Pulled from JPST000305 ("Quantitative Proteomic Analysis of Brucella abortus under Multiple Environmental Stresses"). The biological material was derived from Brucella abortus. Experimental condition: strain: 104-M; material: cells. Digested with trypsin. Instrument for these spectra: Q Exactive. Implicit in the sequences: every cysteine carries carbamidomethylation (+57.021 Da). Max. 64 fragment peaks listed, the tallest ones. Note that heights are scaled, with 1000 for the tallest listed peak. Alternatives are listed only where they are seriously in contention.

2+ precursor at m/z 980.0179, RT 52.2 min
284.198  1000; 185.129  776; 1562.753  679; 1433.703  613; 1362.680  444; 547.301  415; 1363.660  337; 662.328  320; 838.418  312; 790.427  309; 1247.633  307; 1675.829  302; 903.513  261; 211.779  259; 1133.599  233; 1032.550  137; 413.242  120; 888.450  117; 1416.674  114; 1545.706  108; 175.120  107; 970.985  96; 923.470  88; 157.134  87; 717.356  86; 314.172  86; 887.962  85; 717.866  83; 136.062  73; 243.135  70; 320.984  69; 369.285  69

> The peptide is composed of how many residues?
Number of residues: 17.

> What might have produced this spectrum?
IAVLEADNTELKDQMLR (confident, 99%)

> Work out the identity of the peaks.
175.12 → y1
547.30 → y4
662.33 → y5
790.43 → y6
903.51 → y7
1032.55 → y8
1133.60 → y9
1247.63 → y10
1362.68 → y11
1433.70 → y12
717.36 → y12^2
1562.75 → y13
1675.83 → y14
838.42 → y14^2
887.96 → y15^2
923.47 → y16^2
185.13 → b2
284.20 → b3
1416.67 → y12-NH3
1545.71 → y13-NH3
157.13 → a2
243.14 → int. LE
314.17 → int. LEA
413.24 → int. AVLE

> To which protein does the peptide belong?
Protein GrpE (grpE, Q57FK5), residues 58 to 74.